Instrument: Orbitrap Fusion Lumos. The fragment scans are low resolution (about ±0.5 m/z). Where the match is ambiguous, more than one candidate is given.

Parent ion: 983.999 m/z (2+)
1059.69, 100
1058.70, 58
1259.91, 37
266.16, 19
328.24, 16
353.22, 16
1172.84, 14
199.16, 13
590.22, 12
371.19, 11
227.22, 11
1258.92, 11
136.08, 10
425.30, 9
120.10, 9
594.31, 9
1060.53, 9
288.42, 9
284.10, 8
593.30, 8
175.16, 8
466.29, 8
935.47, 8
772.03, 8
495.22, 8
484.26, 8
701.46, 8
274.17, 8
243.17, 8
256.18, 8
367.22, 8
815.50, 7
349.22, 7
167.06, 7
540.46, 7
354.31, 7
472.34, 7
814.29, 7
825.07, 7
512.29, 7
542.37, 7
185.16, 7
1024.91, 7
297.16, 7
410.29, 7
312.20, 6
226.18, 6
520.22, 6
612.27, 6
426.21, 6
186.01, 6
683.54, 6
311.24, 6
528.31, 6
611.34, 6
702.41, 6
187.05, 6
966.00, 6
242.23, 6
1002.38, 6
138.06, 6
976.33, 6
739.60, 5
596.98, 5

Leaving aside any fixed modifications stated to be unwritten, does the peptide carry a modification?
Yes, it is modified: phosphorylation on S1.

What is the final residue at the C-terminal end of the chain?
R (arginine).

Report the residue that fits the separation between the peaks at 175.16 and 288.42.
Observed 113.26, residue mass 113.08, matched to leucine or isoleucine (L/I).

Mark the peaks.
y1 175.16, y2 288.42, y4 472.34, y6 701.46, y9 1058.70, y11 1258.92, b2 297.16, y6-H2O 683.54, b2-H3PO4 199.16, b3-H3PO4 328.24, b4-H3PO4 425.30, b5-H3PO4 512.29, b6-H3PO4 611.34, a4 495.22, prec-H3PO4++ 935.47, F immonium 120.10

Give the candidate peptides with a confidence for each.
S[Phospho]EEPSVSIPFLQTALLR
P(correct): 95%

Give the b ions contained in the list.
b2.